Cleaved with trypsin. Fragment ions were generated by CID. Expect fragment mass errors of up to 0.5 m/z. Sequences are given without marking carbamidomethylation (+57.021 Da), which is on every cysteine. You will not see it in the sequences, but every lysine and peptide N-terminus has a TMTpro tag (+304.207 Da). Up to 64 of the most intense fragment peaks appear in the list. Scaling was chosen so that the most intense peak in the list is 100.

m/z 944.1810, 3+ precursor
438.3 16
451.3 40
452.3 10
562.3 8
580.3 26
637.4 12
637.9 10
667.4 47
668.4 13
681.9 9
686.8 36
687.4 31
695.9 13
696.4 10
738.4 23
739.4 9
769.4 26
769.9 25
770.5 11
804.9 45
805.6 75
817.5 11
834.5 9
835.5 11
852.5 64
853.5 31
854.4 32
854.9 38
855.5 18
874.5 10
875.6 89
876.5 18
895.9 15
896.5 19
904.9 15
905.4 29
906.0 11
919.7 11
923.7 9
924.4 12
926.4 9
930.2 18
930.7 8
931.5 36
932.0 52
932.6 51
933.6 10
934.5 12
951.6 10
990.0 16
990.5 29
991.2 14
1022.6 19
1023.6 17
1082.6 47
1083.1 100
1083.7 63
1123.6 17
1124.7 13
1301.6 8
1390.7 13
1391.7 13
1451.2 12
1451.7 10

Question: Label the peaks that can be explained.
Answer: 451.3 y1+; 452.3 y1+ 13C; 562.3 y2-H2O+ or y8++; 580.3 y2+; 667.4 y3+; 668.4 y3+ 13C; 686.8 b10-H2O++; 695.9 b10++; 738.4 y4+; 739.4 y4+ 13C; 769.4 b11++; 804.9 b12++; 817.5 b5+; 834.5 y5-H2O+; 835.5 y5-NH3+; 852.5 y5+; 853.5 y5+ 13C; 854.9 b13++; 904.9 b14++; 931.5 b15-H2O++; 951.6 y6+; 990.0 b16++; 1022.6 y7+; 1083.1 b18++; 1123.6 y8+; 1124.7 y8+ 13C; 1390.7 b10+; 1391.7 b10+ 13C

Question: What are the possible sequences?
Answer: IQSALEEESVFAVTAVNASEK
Estimated confidence: 0.99

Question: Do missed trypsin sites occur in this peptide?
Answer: Zero missed sites.

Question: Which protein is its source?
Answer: Nuclear pore complex protein Nup107 (NUP107, P57740), residues 230 to 250.